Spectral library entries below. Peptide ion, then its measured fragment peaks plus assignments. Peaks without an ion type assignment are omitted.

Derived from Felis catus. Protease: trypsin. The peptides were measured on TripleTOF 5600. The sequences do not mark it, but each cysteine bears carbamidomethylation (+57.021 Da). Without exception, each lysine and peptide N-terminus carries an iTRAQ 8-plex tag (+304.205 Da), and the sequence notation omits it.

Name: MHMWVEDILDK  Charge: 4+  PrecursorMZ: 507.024
110.073 45 imm(H)
159.091 78 imm(W)
201.124 11 VE-CO internal
229.118 13 VE internal
287.160 65 b2++
290.130 20 MW-CO internal
305.209 43 whole tag
318.127 19 MW internal
408.251 17 a1
417.194 14 MWV internal
436.242 100 b1
451.314 77 y1
545.328 35 a2
548.336 14 y2-H2O
559.769 10 b6++
566.337 82 y2
573.304 79 b2
617.292 33 b7++
676.357 25 a3
679.430 12 y3
704.349 58 b3
862.428 31 a4
890.422 32 b4
989.511 29 b5
1233.559 15 b7
P(correct): 99%

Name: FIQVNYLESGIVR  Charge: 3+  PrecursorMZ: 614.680
136.076 46 imm(Y)
158.092 18 y1-NH3
175.120 66 y1
257.158 19 y2-NH3
424.283 22 a1
452.277 100 b1
531.323 25 y5
565.365 30 b2
660.367 62 y6
665.440 20 a3
693.436 40 b3
773.459 23 y7
906.532 27 b5
919.494 17 y8-NH3
936.501 28 y8
1050.543 14 y9
P(correct): 99%

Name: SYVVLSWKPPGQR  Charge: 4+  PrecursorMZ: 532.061
136.075 15 imm(Y)
159.090 25 imm(W)
175.119 12 y1
305.209 19 whole tag
392.238 36 b1
440.225 10 y4-NH3
457.253 20 y4
527.313 21 a2
537.277 63 y5-NH3
537.305 8 b2-H2O
554.303 84 y5
555.303 100 b2
626.389 13 a3
654.386 49 b3
753.432 23 b4
935.558 4 b6-H2O
1259.734 11 y8
1372.790 8 y9
P(correct): 99%